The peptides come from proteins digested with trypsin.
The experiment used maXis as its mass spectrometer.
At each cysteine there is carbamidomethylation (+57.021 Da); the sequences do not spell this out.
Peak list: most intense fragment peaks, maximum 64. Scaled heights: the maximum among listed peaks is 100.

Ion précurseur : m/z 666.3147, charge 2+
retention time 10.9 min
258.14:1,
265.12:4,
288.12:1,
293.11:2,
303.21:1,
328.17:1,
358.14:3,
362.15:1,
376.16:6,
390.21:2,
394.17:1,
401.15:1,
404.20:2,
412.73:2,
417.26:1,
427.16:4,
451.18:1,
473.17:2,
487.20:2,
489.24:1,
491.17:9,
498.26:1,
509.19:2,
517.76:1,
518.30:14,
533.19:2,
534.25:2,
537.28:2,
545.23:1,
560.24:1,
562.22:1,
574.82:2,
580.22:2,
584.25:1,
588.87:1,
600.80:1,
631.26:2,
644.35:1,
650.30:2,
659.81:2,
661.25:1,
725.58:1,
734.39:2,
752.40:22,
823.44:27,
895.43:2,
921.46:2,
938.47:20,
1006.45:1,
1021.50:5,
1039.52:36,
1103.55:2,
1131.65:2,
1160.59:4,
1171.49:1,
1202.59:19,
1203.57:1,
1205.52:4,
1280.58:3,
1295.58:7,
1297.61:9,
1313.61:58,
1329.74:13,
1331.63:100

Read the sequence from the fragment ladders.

Precursor at m/z 666.3147 and 2+, hence neutral mass 1330.615 Da.

y series read C-terminus first; origin at water plus a proton (19.018):
y2 303.21: +284.19 = a gap that fits K + R (order open)
y3 417.26: +114.05 = N
y4 518.30: +101.04 = T
y6 752.40: +234.10 = a gap that fits A + Y, or F + S, or H + P (order open)
y7 823.44: +71.04 = A
y8 938.47: +115.03 = D
y9 1039.52: +101.05 = T
y10 1202.59: +163.07 = Y
Last y ion to MH+: 129.03 = E

b series read N-terminus first; origin at a proton (1.007):
b2 293.11: +292.10 = a gap that fits E + Y (order open)
b3 394.17: +101.06 = T
b4 509.19: +115.02 = D
b5 580.22: +71.03 = A

That gives EYTDA{234.10}TN{284.19}; these steps do not settle the rest.

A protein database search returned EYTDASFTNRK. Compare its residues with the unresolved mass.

- SF: calculated 234.100, observed 234.10
- RK: calculated 284.196, observed 284.19
Total: 1330.615 Da calculated, 1330.615 Da from the precursor.

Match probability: 0.99
Fragment matches: {"a2": 265.12, "int TDA": 288.12, "b2": 293.11, "y2": 303.21, "b3-H2O": 376.16, "b3": 394.17, "y3": 417.26, "b4-H2O": 491.17, "b4": 509.19, "y4": 518.30, "b5-H2O": 562.22, "b5": 580.22, "b10-H2O^2": 584.25, "y6-H2O": 734.39, "y6": 752.40, "y7": 823.44, "y8": 938.47, "y9-H2O": 1021.50, "y9": 1039.52, "y10": 1202.59}